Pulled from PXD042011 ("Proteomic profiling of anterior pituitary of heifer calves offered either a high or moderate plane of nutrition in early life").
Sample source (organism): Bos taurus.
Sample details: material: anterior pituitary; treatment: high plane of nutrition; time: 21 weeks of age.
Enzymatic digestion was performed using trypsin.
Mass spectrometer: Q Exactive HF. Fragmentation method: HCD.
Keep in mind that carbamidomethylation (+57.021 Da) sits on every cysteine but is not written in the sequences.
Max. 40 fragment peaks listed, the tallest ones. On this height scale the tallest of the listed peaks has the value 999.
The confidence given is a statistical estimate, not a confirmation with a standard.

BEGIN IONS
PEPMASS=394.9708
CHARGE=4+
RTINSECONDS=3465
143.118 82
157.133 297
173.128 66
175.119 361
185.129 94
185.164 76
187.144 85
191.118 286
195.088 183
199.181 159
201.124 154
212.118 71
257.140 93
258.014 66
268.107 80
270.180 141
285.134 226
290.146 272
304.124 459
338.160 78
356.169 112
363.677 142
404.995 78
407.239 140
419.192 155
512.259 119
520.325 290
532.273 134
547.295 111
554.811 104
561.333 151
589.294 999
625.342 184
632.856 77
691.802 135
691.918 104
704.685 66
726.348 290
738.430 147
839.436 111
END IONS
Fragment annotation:
y1+ +R: 175.119
y2+ +D: 290.146
y3+ +E: 419.192
y4+ +L: 532.273
y5+ +G: 589.294
y6+ +H: 726.348
y6++: 363.677
y7+ +L: 839.436
y10++ +GVL: 554.811
b2+ +LA: 185.129
b6+: 625.342
b7+ +L: 738.430
a2+: 157.133
int(HG): 195.088
int(FH-CO): 257.140
int(GVL): 270.180
int(FH): 285.134
int(AFH): 356.169
int(HGVL): 407.239
Suggested sequence: LAFHGVLLHGLEDR
Confidence: confident
Elemental formula: C72H113N21O19
Precursor error: +1.2 ppm
Protein: Selenocysteine-specific elongation factor (EEFSEC, A0AAA9TPD5)
Protein positions: 438-451
Protein's organism: Bos taurus
Measured neutral mass: 1575.854 Da